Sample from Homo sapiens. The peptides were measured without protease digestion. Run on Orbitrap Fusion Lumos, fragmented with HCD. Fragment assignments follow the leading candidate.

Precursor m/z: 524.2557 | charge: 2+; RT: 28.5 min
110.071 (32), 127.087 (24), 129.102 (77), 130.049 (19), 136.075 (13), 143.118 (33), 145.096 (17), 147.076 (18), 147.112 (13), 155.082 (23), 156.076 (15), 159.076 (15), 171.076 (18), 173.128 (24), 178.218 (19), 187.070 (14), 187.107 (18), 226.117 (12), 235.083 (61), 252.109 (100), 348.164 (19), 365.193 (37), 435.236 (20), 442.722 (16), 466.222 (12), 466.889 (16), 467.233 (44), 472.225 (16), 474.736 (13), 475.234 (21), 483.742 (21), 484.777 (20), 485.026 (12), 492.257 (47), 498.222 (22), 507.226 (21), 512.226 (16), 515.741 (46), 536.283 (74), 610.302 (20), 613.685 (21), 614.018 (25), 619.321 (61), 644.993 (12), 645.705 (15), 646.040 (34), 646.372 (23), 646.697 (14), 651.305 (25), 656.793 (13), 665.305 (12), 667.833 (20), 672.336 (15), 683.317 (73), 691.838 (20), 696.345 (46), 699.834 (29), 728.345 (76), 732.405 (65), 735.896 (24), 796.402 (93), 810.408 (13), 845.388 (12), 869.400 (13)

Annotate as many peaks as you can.
* 110.071 = H immonium
* 136.075 = Y immonium
* 235.083 = b2-NH3
* 252.109 = b2
* 348.164 = b3-NH3
* 365.193 = b3
* 435.236 = y7-CH4SO²⁺
* 467.233 = y7²⁺
* 492.257 = prec-CH4SO²⁺
* 512.226 = b4
* 515.741 = prec-NH3²⁺
* 536.283 = y4
* 619.321 = y5-CH4SO
* 665.305 = y5-H2O
* 683.317 = y5
* 732.405 = y6-CH4SO
* 796.402 = y6

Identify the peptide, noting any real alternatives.
NHLM[Oxidation]PTRY
Assignment confidence: very strong
Close rivals: none

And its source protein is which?
Large ribosomal subunit protein eL27 (RPL27, P61353), residues 78 to 85.

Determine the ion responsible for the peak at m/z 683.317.
For m/z 683.317, the assignment is y5: the last 5 residues (MPTRY), charge 1+.

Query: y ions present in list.
y4, y5, y6 and y7.